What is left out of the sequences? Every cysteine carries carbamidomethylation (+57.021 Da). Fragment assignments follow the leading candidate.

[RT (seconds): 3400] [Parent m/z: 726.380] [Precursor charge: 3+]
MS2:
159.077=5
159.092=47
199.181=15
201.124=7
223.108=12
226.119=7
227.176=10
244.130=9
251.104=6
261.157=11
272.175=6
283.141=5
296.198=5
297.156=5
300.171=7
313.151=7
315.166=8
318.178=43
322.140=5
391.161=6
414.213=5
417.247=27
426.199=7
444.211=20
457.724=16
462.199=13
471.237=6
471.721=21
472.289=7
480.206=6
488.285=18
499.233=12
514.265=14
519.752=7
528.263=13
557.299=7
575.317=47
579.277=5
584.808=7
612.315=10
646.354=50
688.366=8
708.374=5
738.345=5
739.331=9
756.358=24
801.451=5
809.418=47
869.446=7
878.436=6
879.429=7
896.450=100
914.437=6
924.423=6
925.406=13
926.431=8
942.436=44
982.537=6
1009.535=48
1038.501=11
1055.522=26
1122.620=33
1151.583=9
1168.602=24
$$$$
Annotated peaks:
261.157 y2 +NK
318.178 y3 +G
417.247 y4 +V
488.285 y5 +A
575.317 y6 +S
646.354 y7 +A
809.418 y8 +Y
896.450 y9 +S
1009.535 y10 +I
1122.620 y11 +L
315.166 b3 +ADK
444.211 b4 +E
756.358 b7 +PTN
942.436 b8 +W
471.721 b8²⁺
1055.522 b9 +L
528.263 b9²⁺
1168.602 b10 +L
584.808 b10²⁺
244.130 y2-NH3
878.436 y9-H2O
879.429 y9-NH3
297.156 b3-H2O
426.199 b4-H2O
738.345 b7-H2O
739.331 b7-NH3
924.423 b8-H2O
925.406 b8-NH3
1038.501 b9-NH3
519.752 b9-NH3²⁺
1151.583 b10-NH3
159.077 a2
914.437 a8
199.181 int. LL-CO
201.124 int. IS
223.108 int. SY-CO
227.176 int. LL
251.104 int. SY
272.175 int. WL-CO
300.171 int. WL
313.151 int. PTN
322.140 int. SYA
414.213 int. NWL
499.233 int. PTNW
612.315 int. PTNWL
159.092 imm. W
Peptide call: ADKEPTNWLLISYASAVGNK
How sure: secure, 99%
Elemental formula: C98H153N25O31 | Share of listed intensity explained: 86% | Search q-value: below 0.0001 | From protein: ADF-H domain-containing protein (FUG_LOCUS428783, A0A2H3G433) | Position in protein: 18-37 | Observed mass: 2176.118 Da

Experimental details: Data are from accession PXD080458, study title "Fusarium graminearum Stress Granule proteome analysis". The specimen is from Fusarium graminearum. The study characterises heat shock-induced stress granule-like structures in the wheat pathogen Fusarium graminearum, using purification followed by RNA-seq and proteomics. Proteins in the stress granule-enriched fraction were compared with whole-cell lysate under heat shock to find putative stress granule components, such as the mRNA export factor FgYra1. Sample details: extract: stress granule-enriched fraction. Cleavage enzyme: trypsin. Analysis was carried out on Q Exactive.